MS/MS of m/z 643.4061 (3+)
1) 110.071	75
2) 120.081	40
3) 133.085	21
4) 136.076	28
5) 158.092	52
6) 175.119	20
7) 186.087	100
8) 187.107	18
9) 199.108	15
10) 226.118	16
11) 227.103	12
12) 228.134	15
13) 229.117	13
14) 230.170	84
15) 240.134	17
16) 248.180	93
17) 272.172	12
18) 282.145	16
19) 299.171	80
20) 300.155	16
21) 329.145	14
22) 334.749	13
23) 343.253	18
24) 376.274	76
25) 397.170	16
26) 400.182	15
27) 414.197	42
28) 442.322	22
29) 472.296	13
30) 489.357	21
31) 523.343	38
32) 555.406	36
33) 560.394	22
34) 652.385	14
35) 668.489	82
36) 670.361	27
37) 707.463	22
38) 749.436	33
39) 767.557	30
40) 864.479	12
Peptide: (tmt)-LVLLVQAVNPEFK(tmt), 99%
Calculated mass: 1927.1912 Da; Precursor mass error: +2.7 ppm; Explained intensity: 42%; Cleavages seen: 9 of 12; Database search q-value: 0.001
What each peak is:
1) 110.071	75 (?)
2) 120.081	40 (imm. F)
3) 133.085	21 (?)
4) 136.076	28 (?)
5) 158.092	52 (?)
6) 175.119	20 (?)
7) 186.087	100 (?)
8) 187.107	18 (?)
9) 199.108	15 (?)
10) 226.118	16 (?)
11) 227.103	12 (?)
12) 228.134	15 (?)
13) 229.117	13 (?)
14) 230.170	84 (cleaved tag)
15) 240.134	17 (?)
16) 248.180	93 (?)
17) 272.172	12 (?)
18) 282.145	16 (?)
19) 299.171	80 (VQA internal)
20) 300.155	16 (?)
21) 329.145	14 (?)
22) 334.749	13 (?)
23) 343.253	18 (b(1))
24) 376.274	76 (y(1))
25) 397.170	16 (?)
26) 400.182	15 (?)
27) 414.197	42 (?)
28) 442.322	22 (b(2))
29) 472.296	13 (?)
30) 489.357	21 (?)
31) 523.343	38 (y(2))
32) 555.406	36 (b(3))
33) 560.394	22 (?)
34) 652.385	14 (y(3))
35) 668.489	82 (b(4))
36) 670.361	27 (?)
37) 707.463	22 (?)
38) 749.436	33 (y(4))
39) 767.557	30 (b(5))
40) 864.479	12 (?)

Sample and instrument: Digested with trypsin.